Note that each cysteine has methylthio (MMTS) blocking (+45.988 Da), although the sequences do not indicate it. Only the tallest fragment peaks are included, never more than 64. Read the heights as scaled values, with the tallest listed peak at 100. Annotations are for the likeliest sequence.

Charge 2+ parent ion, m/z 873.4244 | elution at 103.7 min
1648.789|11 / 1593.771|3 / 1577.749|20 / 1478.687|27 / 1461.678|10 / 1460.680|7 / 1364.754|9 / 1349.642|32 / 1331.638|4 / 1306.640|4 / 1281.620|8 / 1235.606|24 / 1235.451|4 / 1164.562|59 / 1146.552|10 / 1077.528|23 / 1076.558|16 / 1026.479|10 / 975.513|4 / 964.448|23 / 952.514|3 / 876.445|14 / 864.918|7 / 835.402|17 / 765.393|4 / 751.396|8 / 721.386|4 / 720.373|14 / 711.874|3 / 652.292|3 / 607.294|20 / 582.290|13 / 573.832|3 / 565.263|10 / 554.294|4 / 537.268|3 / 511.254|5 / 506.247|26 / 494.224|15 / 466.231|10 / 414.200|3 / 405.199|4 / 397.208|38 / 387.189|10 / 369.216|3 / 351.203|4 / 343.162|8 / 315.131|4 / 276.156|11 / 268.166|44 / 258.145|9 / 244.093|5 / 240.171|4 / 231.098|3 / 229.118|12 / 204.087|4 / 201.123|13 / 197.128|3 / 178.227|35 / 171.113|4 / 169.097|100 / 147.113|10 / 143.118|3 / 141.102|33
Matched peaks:
147.113  y(1)
276.156  y(2)
405.199  y(3)
506.247  y(4)
607.294  y(5)
720.373  y(6)
835.402  y(7)
964.448  y(8)
1077.528  y(9)
1164.562  y(10)
1235.606  y(11)
1349.642  y(12)
1478.687  y(13)
1577.749  y(14)
1648.789  y(15)
169.097  b(2)
268.166  b(3)
397.208  b(4)
511.254  b(5)
582.290  b(6)
1026.479  b(10)
258.145  y(2)-H2O
387.189  y(3)-H2O
1146.552  y(10)-H2O
1331.638  y(12)-H2O
1460.680  y(13)-H2O
494.224  b(5)-NH3
565.263  b(6)-NH3
652.292  b(7)-NH3
141.102  a(2)
240.171  a(3)
369.216  a(4)
554.294  a(6)
864.918  parent-NH3++
143.118  int(AV-CO)
171.113  int(AV)
201.123  int(SL)
229.118  int(VE)
231.098  int(TE)
244.093  int(EN)
315.131  int(ENA)
343.162  int(VEN)
414.200  int(AVEN)
1461.678  y(13)-H2O 13C
Assignment: PAVENASLEDLTTEEK [0.99]
Elemental formula: C73H120N18O31
Calculated monoisotopic mass: 1744.8367 Da
Error: -1.4 ppm
Source protein: Telomere-associated protein RIF1 (Rif1, Q6PR54)
Location: 1345-1360
Taxon: Mus musculus
Order not shown by the fragments: none

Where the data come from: organism=Mus musculus. Conditions of this sample: strain: TSGFP trophoblast stem cell line; material: trophoblast stem cells; genotype: Tbl1x-3xFlag overexpression; treatment: PD0325901; dose: 3 µM; extract: anti-FLAG co-immunoprecipitation of nuclear extract, on-bead digest; method: Orbitrap Fusion Lumos. The peptides come from proteins digested with trypsin. The technique used to fragment the peptides was HCD.